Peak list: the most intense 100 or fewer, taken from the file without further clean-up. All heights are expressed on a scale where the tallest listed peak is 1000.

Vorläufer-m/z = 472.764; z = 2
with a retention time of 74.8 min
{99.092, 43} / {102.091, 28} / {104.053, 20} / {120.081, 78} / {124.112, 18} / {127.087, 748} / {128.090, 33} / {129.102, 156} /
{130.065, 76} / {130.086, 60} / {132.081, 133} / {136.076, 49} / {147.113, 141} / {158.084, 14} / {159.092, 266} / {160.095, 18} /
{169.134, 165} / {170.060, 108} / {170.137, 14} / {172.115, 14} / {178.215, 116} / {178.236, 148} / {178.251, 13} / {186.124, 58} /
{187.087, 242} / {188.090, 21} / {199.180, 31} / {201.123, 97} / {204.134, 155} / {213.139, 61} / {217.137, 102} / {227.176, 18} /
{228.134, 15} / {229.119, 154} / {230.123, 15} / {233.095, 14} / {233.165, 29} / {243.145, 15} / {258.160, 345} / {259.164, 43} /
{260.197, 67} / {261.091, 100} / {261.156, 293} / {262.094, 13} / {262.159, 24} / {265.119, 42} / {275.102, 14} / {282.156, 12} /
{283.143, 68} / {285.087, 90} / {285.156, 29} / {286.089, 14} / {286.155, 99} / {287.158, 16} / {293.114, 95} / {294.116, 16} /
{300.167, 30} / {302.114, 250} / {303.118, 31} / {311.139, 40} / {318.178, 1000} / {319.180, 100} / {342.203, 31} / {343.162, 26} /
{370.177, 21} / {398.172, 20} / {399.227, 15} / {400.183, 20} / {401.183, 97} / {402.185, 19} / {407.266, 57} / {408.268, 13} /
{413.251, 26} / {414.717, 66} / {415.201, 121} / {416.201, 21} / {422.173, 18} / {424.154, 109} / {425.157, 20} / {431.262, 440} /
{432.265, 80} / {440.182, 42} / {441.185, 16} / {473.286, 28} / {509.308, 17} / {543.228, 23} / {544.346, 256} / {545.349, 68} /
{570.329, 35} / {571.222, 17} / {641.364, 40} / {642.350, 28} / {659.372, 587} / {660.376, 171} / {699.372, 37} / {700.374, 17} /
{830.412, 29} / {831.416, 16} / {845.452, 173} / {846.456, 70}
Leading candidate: VWDLIGGGK
Assignment confidence: 99%
PTMs: none | Calculated mass: 943.5127 Da | Intensity explained: 62% | Bonds covered: 8 of 8 | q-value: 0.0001 | Neutral mass: 943.513 Da | Stretches of unproven order: none
Peak annotations:
- 129.10: y1-18
- 130.09: y1-17
- 147.11: y1
- 159.09: imm(W)
- 160.10: imm(W) iso1
- 186.12: y2-18
- 199.18: internal LI-28
- 201.12: internal DL-28
- 204.13: y2
- 227.18: internal LI
- 228.13: internal IGG
- 229.12: internal DL
- 230.12: internal DL iso1
- 243.15: y3-18
- 258.16: a2
- 259.16: a2 iso1
- 261.16: y3
- 262.16: y3 iso1
- 285.16: internal IGGG
- 286.16: b2
- 287.16: b2 iso1
- 300.17: y4-18
- 302.11: internal WD
- 303.12: internal WD iso1
- 318.18: y4
- 319.18: y4 iso1
- 342.20: internal DLI
- 399.23: internal DLIG
- 401.18: b3
- 402.19: b3 iso1
- 414.72: y8-17^2
- 415.20: internal WDL
- 416.20: internal WDL iso1
- 431.26: y5
- 432.27: y5 iso1
- 544.35: y6
- 545.35: y6 iso1
- 641.36: y7-18
- 642.35: y7-17
- 659.37: y7
- 660.38: y7 iso1
- 845.45: y8
- 846.46: y8 iso1

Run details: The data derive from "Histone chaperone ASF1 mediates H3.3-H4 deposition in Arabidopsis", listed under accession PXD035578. Material from Arabidopsis thaliana was analysed. Co-immunoprecipitation of epitope-tagged ASF1 from young inflorescences; urea digestion with Lys-C and trypsin; C18 desalting; 140 min nano-LC gradient on an in-house ReproSil C18 column; Orbitrap Fusion/Lumos MS/MS. Conditions of this sample: strain: Col-0; method: IP-MS, 140 min gradient, Orbitrap. Digestion enzyme: trypsin. Frag. method: HCD.